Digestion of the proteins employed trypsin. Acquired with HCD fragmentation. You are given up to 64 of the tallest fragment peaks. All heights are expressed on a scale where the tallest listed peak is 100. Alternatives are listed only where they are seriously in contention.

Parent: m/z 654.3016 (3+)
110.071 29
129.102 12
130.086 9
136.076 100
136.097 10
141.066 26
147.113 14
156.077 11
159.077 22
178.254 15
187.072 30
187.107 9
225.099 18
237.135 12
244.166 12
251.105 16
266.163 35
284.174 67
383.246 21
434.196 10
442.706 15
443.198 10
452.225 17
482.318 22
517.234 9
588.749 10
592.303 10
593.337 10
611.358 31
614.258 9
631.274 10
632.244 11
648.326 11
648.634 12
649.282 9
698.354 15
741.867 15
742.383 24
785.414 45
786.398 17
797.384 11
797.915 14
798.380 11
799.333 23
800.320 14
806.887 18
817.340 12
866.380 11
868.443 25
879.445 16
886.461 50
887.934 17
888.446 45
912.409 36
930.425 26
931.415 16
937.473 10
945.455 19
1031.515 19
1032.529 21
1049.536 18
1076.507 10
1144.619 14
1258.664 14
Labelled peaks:
  147.113 y1+
  284.174 y2+
  383.246 y3+
  482.318 y4+
  611.358 y5+
  785.414 y6+
  868.443 y7+
  1031.515 y8+
  698.354 y11++
  741.867 y12++
  887.934 y14++
  945.455 y15++
  187.072 b2+
  588.749 b10++
  129.102 y1-H2O+
  130.086 y1-NH3+
  266.163 y2-H2O+
  593.337 y5-H2O+
  797.384 y13-H2O++
  912.409 b8-H2O+
  159.077 a2+
  648.634 prec-NH3+++
  110.071 imm(H)
  136.076 imm(Y)
Putative IDs:
1) ADYESHNLYT[-18.0106]C[+71.0371]EVVHK [very weak]